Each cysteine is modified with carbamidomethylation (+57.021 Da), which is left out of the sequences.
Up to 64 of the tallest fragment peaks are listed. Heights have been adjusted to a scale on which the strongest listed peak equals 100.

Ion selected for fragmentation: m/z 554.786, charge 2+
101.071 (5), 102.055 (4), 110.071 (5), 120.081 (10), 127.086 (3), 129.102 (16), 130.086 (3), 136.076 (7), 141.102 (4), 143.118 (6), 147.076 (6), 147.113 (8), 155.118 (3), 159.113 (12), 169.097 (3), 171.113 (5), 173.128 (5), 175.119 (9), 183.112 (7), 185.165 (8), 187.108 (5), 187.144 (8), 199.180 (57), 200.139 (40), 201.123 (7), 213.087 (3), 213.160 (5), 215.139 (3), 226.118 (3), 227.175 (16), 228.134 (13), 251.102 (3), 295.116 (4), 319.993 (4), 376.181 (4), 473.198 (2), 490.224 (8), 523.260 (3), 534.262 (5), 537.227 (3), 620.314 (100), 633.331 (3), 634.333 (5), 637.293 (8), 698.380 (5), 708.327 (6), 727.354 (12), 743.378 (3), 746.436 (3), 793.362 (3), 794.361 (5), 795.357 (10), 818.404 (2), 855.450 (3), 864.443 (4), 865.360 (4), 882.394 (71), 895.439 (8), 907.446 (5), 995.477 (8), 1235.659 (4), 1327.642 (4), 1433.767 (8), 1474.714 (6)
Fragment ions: 147.11 is y1 | 376.18 is y3 | 490.22 is y4 | 637.29 is y5 | 708.33 is y6 | 795.36 is y7 | 882.39 is y8 | 995.48 is y9 | 227.18 is b2 | 129.10 is y1-H2O | 130.09 is y1-NH3 | 473.20 is y4-NH3 | 865.36 is y8-NH3 | 199.18 is a2 | 120.08 is imm(F)
Interpretation: IISSAFNNDK, 99%
Modifications: none; Elemental formula: C48H77N13O17; Bond coverage: 8 of 9; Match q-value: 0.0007; Order not shown by the fragments: N8-D9

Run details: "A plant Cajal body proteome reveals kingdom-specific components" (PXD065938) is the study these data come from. Sample from Nicotiana benthamiana. Sample conditions: material: leaf nuclear fractions and isolated Cajal bodies; extract: fluorescence-activated sorted nuclei and particles, crosslink reversed; method: label-free, Orbitrap Exploris 480, top20 HCD; pooled peak list. Cleaved with trypsin. The software merged each recognised isotope cluster into one peak at charge 1.